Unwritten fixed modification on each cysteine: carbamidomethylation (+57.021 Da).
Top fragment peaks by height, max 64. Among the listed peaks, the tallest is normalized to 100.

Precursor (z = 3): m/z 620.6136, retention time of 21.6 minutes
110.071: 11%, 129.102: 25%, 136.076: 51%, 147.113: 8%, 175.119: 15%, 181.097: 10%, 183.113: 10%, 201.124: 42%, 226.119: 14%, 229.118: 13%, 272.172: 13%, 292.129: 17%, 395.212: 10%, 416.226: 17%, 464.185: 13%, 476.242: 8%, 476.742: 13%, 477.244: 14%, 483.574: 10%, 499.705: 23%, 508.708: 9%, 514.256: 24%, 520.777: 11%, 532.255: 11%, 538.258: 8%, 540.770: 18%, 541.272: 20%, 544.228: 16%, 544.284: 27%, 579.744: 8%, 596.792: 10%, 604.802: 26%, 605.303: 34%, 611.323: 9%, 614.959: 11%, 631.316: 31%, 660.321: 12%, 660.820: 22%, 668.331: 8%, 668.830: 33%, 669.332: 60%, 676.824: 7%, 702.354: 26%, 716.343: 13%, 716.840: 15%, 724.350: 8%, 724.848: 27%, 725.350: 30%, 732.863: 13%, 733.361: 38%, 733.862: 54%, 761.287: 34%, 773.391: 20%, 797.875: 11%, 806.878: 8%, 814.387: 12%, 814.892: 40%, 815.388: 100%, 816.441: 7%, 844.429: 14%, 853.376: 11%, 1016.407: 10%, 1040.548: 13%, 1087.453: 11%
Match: RAEDECPSAAAASGAPGSR (probable)
Elemental formula: C72H118N26O30S | Bonds covered: 8 of 18 | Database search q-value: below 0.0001 | Protein match: PRKC apoptosis WT1 regulator protein (Pawr, Q925B0) | Location: 99-117 | Order not fixed by the main ion series: R1-C6, P7-A9, G14-A15, P16-S18
Ions assigned:
- 175.119: y1
- 226.119: internal-GAP
- 292.129: b5-18^2
- 416.226: y4
- 464.185: b8-18^2
- 499.705: b9-18^2
- 508.708: b9^2
- 541.272: y13-18^2
- 544.228: b10^2
- 544.284: y6
- 579.744: b11^2
- 631.316: y7
- 702.354: y8
- 761.287: b6
- 773.391: y9
- 844.429: y10
- 1016.407: b9
- 1087.453: b10

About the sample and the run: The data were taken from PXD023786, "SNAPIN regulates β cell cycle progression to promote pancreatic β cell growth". Species sampled: Mus musculus. Conditions of this sample: strain: Min6; material: pancreatic beta cell line cells; treatment: anti-Flag pull-down; extract: Flag immunoprecipitation eluate. Proteins were subjected to digestion with trypsin. How were the spectra acquired? On Orbitrap Fusion Lumos, using HCD.